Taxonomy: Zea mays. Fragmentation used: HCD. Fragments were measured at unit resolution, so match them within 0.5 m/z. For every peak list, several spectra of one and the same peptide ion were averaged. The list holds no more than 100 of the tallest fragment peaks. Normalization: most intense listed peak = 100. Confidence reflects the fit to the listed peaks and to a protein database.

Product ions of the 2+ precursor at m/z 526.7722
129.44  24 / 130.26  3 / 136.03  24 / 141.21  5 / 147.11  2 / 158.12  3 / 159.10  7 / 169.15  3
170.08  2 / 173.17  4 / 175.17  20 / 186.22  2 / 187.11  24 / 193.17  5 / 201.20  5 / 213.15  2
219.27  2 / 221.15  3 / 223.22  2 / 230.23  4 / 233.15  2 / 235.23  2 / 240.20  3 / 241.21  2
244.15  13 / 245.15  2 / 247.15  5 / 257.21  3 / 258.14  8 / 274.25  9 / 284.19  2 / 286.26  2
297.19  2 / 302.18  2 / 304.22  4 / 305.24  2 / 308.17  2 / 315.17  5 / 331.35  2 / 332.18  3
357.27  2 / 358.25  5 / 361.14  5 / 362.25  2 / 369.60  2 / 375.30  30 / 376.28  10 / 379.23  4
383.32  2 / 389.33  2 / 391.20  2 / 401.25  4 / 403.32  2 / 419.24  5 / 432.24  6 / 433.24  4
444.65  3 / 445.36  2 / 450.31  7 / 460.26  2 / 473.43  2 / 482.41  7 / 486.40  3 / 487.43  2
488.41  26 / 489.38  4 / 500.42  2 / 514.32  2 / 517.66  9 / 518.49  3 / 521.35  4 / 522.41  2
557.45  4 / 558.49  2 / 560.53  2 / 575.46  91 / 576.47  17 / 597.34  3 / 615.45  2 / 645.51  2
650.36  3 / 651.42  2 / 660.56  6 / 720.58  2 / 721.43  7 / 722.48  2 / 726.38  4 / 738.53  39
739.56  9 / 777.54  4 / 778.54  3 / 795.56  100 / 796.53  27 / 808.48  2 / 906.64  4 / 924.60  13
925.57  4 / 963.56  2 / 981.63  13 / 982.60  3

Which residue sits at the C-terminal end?
R, arginine.

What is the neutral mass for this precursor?
That works out to 1051.530 Da: (m/z − 1.00728) × 2.

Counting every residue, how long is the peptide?
The peptide is 10 residues long.

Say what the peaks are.
175.17 is y1 +R; 274.25 is y2 +V; 375.30 is y3 +T; 488.41 is y4 +L; 575.46 is y5 +S; 738.53 is y6 +Y; 795.56 is y7 +G; 924.60 is y8 +E; 981.63 is y9 +G; 258.14 is b3 +AGE; 315.17 is b4 +G; 557.45 is y5-H2O; 720.58 is y6-H2O; 777.54 is y7-H2O; 906.64 is y8-H2O; 963.56 is y9-H2O; 240.20 is b3-H2O; 460.26 is b5-H2O; 230.23 is a3; 450.31 is a5; 517.66 is precursor-H2O++; 136.03 is imm. Y; 376.28 is y3 13C; 489.38 is y4 13C; 576.47 is y5 13C; 739.56 is y6 13C; 796.53 is y7 13C; 925.57 is y8 13C; 982.60 is y9 13C

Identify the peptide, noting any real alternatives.
AGEGYSLTVR (99%)